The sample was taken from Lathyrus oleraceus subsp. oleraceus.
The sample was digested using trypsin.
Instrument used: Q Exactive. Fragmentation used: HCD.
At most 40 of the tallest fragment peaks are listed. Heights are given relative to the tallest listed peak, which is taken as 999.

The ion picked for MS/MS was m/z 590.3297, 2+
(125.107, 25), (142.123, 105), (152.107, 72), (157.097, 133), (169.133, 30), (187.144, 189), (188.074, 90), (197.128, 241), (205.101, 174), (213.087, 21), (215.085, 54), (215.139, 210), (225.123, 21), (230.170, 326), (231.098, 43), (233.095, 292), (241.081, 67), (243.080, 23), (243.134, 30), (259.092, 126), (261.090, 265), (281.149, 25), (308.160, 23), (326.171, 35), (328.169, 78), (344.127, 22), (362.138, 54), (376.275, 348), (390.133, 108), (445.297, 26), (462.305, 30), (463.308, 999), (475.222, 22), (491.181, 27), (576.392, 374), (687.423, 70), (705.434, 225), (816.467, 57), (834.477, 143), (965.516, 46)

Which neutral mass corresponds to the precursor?
Taking the proton mass 1.00728 off the m/z and then multiplying by 2 gives 1178.645 Da.

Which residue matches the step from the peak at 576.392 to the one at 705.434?
Gap 129.042: glutamate (E), residue mass 129.043.

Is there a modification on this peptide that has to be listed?
Yes, it is modified: a TMT 6/10/11-plex tag on K8.

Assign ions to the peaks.
463.308 = y2; 576.392 = y3; 376.275 = y1; 230.170 = intact tag; 233.095 = TM internal; 261.090 = ME internal; 197.128 = b2-H2O; 705.434 = y4; 215.139 = b2; 187.144 = a2; 205.101 = TM-CO internal; 834.477 = y5; 259.092 = EE internal; 390.133 = MEE internal; 328.169 = b3-H2O; 687.423 = y4-H2O; 241.081 = EE-H2O internal; 816.467 = y5-H2O; 362.138 = TME internal; 215.085 = TM-H2O internal; 965.516 = y6; 231.098 = EE-CO internal; 243.134 = EI internal; 491.181 = TMEE internal; 445.297 = y2-H2O; 243.080 = ME-H2O internal; 344.127 = TME-H2O internal; 475.222 = b4; 225.123 = EI-H2O internal

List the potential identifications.
LTMEEISK[TMT6plex] (0.99)